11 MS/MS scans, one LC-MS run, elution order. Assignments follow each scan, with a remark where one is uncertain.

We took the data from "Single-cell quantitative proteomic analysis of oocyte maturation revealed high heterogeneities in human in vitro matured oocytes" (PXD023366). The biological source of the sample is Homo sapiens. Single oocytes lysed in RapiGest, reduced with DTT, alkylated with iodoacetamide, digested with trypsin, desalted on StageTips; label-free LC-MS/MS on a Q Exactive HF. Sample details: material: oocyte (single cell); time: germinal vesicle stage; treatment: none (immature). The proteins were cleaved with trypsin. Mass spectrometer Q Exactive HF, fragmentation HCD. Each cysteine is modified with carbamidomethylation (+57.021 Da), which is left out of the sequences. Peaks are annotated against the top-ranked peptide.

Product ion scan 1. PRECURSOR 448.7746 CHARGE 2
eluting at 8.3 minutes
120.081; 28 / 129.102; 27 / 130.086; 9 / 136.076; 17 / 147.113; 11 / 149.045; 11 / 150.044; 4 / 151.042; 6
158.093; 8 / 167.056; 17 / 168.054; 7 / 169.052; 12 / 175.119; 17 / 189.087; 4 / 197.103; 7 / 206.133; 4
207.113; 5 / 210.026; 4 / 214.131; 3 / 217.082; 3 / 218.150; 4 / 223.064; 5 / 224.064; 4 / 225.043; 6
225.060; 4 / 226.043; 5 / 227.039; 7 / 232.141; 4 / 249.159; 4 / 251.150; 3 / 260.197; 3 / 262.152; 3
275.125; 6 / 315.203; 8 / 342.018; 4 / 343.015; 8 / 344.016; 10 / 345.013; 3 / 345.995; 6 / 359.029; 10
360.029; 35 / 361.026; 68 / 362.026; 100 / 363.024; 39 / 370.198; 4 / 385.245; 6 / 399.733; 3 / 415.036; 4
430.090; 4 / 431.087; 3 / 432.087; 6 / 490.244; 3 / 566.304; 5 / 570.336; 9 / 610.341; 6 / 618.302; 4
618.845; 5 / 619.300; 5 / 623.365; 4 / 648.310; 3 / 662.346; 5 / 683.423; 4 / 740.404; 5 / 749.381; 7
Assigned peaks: 175.119: y1 +R; 570.336: y6; 683.423: y7 +L; 214.131: b2 +GR; 623.365: b7; 158.093: y1-NH3; 197.103: b2-NH3
Suggested sequence: GRLPAGAVR 0.90
Mods: none
Chemical formula: C38H69N15O10
Share of listed intensity explained: 8%
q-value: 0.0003
Taxon: Homo sapiens

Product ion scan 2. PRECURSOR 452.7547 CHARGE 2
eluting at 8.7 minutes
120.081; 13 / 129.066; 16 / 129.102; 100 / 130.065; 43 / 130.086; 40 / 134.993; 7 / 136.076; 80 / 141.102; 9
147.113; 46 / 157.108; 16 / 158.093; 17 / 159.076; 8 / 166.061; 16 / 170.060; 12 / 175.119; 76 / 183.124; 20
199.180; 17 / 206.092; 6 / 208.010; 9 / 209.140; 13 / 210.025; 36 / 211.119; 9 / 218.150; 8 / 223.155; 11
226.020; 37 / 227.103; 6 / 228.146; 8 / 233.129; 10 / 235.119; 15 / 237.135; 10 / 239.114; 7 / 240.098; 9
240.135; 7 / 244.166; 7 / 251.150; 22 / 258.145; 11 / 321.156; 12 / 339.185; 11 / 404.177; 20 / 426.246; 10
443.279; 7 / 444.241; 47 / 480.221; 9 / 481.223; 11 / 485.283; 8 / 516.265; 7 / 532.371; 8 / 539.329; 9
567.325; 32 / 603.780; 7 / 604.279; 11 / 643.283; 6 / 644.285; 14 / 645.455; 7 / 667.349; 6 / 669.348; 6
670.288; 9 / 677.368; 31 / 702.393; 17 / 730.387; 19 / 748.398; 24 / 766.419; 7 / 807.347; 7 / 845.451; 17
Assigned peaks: 175.119: y1 +R; 677.368: y5; 339.185: y5++; 748.398: y6 +A; 228.146: b2 +RA; 567.325: b5 +PEL; 730.387: b6 +Y; 157.108: y1-H2O; 158.093: y1-NH3; 321.156: y2-NH3; 211.119: b2-NH3; 539.329: a5; 702.393: a6; 444.241: prec-NH3++; 136.076: immonium Y
Suggested sequence: RAPELYR 0.95
Mods: none
Chemical formula: C40H65N13O11
Share of listed intensity explained: 35%
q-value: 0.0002
Taxon: Homo sapiens

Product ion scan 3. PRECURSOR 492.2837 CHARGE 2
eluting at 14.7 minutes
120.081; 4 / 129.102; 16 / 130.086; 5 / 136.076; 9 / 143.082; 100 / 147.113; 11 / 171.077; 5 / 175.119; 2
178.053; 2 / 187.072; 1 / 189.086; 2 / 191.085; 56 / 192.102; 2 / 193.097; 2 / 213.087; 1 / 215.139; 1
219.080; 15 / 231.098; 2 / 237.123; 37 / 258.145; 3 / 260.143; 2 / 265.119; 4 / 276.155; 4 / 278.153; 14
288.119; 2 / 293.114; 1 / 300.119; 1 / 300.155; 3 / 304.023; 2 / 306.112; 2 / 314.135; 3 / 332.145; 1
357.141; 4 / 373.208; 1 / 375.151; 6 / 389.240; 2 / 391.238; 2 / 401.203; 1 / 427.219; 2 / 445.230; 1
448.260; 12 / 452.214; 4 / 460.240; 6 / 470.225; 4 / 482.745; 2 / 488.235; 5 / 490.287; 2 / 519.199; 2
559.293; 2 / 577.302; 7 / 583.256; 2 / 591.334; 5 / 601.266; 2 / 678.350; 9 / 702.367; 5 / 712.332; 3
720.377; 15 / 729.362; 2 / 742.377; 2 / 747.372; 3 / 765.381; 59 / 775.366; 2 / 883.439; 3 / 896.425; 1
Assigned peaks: 147.113: y1 +K; 276.155: y2 +E; 742.377: y6; 129.102: y1-H2O; 130.086: y1-NH3; 258.145: y2-H2O; 577.302: y5-H2O; 120.081: immonium F
Suggested sequence: KIFTFAEK 0.45
Likely co-fragmented peptide: SMSTEGLMK [z=2] - 219.080: b2; 278.153: y2; 306.112: b3; 391.238: y3; 448.260: y4; 678.350: y6; 765.381: y7; 896.425: y8

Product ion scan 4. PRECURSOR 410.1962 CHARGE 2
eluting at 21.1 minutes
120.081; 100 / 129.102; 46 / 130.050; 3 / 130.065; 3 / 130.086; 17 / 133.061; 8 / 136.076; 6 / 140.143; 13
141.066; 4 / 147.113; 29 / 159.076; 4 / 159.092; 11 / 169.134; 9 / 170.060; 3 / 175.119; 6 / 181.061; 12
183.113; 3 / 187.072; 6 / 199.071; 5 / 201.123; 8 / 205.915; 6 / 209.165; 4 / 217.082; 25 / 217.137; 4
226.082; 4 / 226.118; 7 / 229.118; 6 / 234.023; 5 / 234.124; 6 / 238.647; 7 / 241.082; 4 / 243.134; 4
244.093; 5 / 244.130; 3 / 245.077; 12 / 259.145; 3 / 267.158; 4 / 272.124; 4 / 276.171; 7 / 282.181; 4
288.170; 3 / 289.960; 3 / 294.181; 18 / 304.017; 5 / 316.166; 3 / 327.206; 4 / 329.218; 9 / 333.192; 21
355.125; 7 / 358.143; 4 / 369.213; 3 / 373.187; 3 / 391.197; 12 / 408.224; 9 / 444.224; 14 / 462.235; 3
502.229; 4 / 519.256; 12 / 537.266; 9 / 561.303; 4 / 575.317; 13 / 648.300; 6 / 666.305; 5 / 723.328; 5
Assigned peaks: 175.119: y1 +R; 391.197: y3 +ES; 462.235: y4 +A; 575.317: y5 +L; 245.077: b2 +(+42.01)-DS; 373.187: y3-H2O; 444.224: y4-H2O; 130.050: a1; 217.082: a2
Suggested sequence: (+42.01)-DSLAESR 0.80; else DELSEAR 0.15
The fragments do not clearly separate these candidates.

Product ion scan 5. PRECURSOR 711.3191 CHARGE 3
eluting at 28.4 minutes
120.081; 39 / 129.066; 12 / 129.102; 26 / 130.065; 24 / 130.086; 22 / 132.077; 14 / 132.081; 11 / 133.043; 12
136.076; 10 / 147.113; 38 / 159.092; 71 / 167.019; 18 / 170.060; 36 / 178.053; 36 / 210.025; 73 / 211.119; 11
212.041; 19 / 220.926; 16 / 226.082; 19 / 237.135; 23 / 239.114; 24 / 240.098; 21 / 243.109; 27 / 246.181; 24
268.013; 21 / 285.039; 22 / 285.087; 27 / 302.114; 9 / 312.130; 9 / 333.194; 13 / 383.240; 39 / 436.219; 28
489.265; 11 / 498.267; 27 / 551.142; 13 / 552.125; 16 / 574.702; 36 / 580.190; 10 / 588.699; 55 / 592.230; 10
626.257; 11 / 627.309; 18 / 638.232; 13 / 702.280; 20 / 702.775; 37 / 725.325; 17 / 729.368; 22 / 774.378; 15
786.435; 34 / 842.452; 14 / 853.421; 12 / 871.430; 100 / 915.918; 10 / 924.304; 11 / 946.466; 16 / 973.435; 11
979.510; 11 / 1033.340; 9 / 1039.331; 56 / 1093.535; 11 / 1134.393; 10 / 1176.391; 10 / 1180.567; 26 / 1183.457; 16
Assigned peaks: 147.113: y1 +K; 333.194: y2 +W; 729.368: y6; 842.452: y7 +L; 979.510: y8 +H; 915.918: y15++; 973.435: y16++ +D; 302.114: b2 +WD; 129.102: y1-H2O; 130.086: y1-NH3; 120.081: immonium F; 133.043: immonium C(cam); 159.092: immonium W
Suggested sequence: WDCSNFTNQHLGTHTWK 0.90
Mods: only the fixed ones
Chemical formula: C94H130N28O28S
Share of listed intensity explained: 20%
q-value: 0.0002
Taxon: Homo sapiens
Likely co-fragmented peptide: NQSFCPTVNLDK [z=2] - 243.109: b2; 489.265: y4; 786.435: y7; 946.466: y8; 1093.535: y9; 1180.567: y10

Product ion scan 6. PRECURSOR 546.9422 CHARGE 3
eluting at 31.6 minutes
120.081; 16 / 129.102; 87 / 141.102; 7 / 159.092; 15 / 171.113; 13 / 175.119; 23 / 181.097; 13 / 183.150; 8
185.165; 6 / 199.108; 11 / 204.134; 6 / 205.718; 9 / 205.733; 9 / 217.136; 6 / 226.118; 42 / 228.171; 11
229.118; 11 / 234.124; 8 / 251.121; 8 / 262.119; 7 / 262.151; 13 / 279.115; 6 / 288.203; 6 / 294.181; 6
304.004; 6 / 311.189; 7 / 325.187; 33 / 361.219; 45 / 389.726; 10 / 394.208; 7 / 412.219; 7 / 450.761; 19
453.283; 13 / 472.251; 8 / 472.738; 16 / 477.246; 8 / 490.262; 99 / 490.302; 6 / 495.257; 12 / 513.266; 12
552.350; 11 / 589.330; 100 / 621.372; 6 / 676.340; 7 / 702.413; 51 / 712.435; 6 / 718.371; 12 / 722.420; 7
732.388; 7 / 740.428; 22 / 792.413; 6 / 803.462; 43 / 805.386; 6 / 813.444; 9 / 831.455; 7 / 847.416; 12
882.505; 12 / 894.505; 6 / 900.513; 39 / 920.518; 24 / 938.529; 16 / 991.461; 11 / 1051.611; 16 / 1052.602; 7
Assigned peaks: 204.134: y2 +GK; 676.340: y6; 805.386: y7 +E; 991.461: y8 +W; 129.102: y1-H2O; 120.081: immonium F; 159.092: immonium W
Suggested sequence: KFMLQWESHTFGK 0.90
Mods: none
Chemical formula: C77H111N19O19S
Share of listed intensity explained: 13%
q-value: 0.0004
Taxon: Homo sapiens
Likely co-fragmented peptide: KVPQVSTPTLVEVSR [z=3] - 175.119: y1; 228.171: b2; 262.151: y2; 361.219: y3; 453.283: b4; 490.262: y4; 552.350: b5; 589.330: y5; 702.413: y6; 740.428: b7; 803.462: y7; 900.513: y8; 938.529: b9; 1051.611: b10

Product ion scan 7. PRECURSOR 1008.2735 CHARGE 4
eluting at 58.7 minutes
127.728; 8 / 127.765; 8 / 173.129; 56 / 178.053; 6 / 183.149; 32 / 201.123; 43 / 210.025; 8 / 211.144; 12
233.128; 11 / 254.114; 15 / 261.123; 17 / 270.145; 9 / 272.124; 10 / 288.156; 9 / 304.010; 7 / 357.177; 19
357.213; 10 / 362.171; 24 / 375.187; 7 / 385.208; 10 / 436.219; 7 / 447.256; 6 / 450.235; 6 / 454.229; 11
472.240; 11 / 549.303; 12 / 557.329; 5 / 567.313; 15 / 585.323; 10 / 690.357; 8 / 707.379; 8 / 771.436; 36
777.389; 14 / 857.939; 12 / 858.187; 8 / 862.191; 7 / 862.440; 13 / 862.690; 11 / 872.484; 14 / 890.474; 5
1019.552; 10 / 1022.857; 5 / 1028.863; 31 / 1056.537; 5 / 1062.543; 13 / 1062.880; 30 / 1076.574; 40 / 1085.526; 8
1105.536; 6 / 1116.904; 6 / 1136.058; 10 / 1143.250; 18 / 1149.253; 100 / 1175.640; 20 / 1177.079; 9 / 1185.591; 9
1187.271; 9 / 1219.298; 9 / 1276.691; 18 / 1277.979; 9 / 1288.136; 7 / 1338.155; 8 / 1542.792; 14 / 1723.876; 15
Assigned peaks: 771.436: y7; 872.484: y8 +T; 1019.552: y9 +F; 1076.574: y10 +G; 1175.640: y11 +V; 1276.691: y12 +T; 707.379: y13++ +H; 1542.792: y30++; 1028.863: y30+++; 1062.543: y31+++ +T; 1116.904: y32+++ +Y; 1149.253: y33+++ +P; 1219.298: y35+++ +PI; 201.123: b2 +TV; 288.156: b3 +S; 375.187: b4 +S; 472.240: b5 +P; 585.323: b6 +I; 1185.591: b35+++; 270.145: b3-H2O; 357.177: b4-H2O; 454.229: b5-H2O; 567.313: b6-H2O; 1723.876: b17-H2O; 862.440: b17-H2O++; 173.129: a2; 557.329: a6; 183.149: int. PI-CO; 211.144: int. PI; 233.128: int. PY-CO; 254.114: int. SSP-H2O; 261.123: int. PY; 272.124: int. SSP; 362.171: int. PYT; 385.208: int. SSPI; 1062.880: y31+++ isotope
Suggested sequence: TVSSPIPYTPSPSSSRPISPGLSYASHTVGFTPPTSLTR 0.90
Mods: none
Chemical formula: C180H281N47O58
Share of listed intensity explained: 75%
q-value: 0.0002
Taxon: Homo sapiens

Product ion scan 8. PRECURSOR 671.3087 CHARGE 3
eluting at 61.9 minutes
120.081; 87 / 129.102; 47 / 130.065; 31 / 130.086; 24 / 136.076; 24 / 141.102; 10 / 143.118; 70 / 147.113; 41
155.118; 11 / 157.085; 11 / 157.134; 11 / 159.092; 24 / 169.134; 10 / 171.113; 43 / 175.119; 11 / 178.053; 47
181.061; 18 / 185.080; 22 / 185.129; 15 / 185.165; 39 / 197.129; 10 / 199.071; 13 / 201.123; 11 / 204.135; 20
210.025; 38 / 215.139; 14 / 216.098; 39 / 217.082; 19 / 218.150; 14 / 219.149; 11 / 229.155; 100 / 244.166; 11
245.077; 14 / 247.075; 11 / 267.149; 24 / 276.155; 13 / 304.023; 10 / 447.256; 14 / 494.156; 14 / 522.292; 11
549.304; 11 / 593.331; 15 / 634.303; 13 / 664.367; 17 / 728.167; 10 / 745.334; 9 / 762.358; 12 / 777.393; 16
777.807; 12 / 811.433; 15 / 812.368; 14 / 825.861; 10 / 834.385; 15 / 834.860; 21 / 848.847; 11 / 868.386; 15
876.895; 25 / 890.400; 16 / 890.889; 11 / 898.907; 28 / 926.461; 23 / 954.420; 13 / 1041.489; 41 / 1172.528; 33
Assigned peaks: nothing assigned
Suggested sequence: unidentified
Some peaks fit a peptide that may have been co-isolated: AVMDDFAAFVEK [z=2] - 147.113: y1; 171.113: b2; 276.155: y2; 522.292: y4; 593.331: y5; 664.367: y6; 811.433: y7; 926.461: y8; 1041.489: y9; 1172.528: y10

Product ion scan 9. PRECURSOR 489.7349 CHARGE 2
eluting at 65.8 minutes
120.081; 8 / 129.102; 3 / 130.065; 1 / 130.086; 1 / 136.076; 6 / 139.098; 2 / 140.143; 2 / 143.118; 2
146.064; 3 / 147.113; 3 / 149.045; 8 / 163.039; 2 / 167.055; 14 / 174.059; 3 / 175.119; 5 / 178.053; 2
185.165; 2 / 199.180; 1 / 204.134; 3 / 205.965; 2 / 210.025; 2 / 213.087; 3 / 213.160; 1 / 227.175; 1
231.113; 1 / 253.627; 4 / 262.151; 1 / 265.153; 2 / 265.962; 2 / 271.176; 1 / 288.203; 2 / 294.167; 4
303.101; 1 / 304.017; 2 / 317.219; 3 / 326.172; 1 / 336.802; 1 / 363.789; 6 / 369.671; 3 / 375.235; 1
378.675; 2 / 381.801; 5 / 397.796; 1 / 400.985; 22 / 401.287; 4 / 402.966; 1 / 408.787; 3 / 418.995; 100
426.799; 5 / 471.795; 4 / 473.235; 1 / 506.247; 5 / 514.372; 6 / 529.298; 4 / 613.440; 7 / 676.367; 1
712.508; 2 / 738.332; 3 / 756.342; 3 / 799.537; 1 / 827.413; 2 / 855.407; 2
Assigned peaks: 147.113: y1 +K; 204.134: y2 +G; 317.219: y3 +L; 529.298: y5 +PD; 265.153: y5++; 676.367: y6 +F; 174.059: b1 +(+42.01)-M; 303.101: b2 +E; 129.102: y1-H2O; 130.086: y1-NH3; 146.064: a1; 120.081: immonium F
Suggested sequence: (+42.01)-MEFPDLGK 0.90
Mods: acetylation on the N-terminus
Chemical formula: C44H67N9O14S
Share of listed intensity explained: 12%
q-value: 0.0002
Taxon: Homo sapiens
Likely co-fragmented peptide: RHPDYSVVLLLR [z=3] - 175.119: y1; 288.203: y2; 294.167: b2; 401.287: y3; 506.247: b4; 514.372: y4; 613.440: y5; 712.508: y6; 756.342: b6; 799.537: y7; 855.407: b7

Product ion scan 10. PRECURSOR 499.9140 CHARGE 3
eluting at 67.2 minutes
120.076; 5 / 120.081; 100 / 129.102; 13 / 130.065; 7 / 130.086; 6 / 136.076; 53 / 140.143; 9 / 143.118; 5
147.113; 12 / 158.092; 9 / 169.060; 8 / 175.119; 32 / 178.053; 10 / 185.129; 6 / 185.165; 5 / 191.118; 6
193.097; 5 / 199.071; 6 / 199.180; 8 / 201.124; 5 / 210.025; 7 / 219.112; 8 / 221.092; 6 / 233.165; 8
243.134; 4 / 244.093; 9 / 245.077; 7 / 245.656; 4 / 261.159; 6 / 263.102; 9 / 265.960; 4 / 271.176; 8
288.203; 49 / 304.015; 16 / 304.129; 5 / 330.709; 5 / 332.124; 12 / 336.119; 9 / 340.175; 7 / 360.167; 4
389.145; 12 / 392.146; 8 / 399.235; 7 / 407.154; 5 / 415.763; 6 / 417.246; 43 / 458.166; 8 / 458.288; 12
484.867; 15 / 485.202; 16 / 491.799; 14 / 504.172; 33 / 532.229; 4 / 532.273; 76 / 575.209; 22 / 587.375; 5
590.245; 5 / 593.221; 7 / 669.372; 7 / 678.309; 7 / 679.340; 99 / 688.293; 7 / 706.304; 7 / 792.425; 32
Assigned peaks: 175.119: y1 +R; 288.203: y2 +L; 417.246: y3 +E; 532.273: y4 +D; 679.340: y5 +F; 340.175: y5++; 792.425: y6 +L; 407.154: b4; 593.221: b6 +DA; 706.304: b7 +L; 158.092: y1-NH3; 271.176: y2-NH3; 399.235: y3-H2O; 169.060: b2-H2O; 332.124: b3-H2O; 389.145: b4-H2O; 504.172: b5-H2O; 575.209: b6-H2O; 688.293: b7-H2O; 678.309: a7; 185.129: int. AL; 193.097: int. GY-CO; 221.092: int. GY; 233.165: int. LF-CO; 243.134: int. EL; 244.093: int. GDA; 245.077: int. DE; 261.159: int. LF; 263.102: int. FD; 336.119: int. YGD; 392.146: int. FDE; 120.081: immonium F; 136.076: immonium Y
Suggested sequence: EGYGDALLFDELR 0.99
Mods: none
Chemical formula: C67H100N16O23
Share of listed intensity explained: 74%
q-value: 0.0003
Taxon: Homo sapiens

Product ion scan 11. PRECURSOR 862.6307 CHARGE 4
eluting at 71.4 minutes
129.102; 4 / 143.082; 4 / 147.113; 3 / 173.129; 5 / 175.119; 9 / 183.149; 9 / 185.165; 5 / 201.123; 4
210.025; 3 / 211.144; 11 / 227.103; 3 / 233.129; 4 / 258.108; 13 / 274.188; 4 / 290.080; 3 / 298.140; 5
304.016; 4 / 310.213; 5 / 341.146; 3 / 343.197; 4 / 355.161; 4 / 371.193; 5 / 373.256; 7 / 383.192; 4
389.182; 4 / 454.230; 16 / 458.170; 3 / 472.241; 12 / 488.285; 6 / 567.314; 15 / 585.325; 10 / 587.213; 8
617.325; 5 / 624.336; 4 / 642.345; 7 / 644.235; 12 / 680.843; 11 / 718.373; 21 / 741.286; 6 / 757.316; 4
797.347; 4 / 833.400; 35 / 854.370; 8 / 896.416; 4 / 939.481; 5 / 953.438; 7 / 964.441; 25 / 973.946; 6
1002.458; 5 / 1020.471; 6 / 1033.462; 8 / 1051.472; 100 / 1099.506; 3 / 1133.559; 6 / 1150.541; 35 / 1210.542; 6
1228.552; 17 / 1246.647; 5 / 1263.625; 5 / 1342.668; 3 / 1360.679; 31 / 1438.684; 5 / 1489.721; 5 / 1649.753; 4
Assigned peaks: nothing assigned
Suggested sequence: not identified
Some peaks fit a peptide that may have been co-isolated: AADLTLGPEACEPLVSMDTEDVVR [z=3] - 143.082: b2; 175.119: y1; 258.108: b3; 274.188: y2; 371.193: b4; 373.256: y3; 472.241: b5; 488.285: y4; 585.325: b6; 617.325: y5; 642.345: b7; 718.373: y6; 833.400: y7; 939.481: b10; 964.441: y8; 1051.472: y9; 1099.506: b11; 1150.541: y10; 1228.552: b12; 1263.625: y11; 1360.679: y12; 1438.684: b14; 1489.721: y13; 1649.753: y14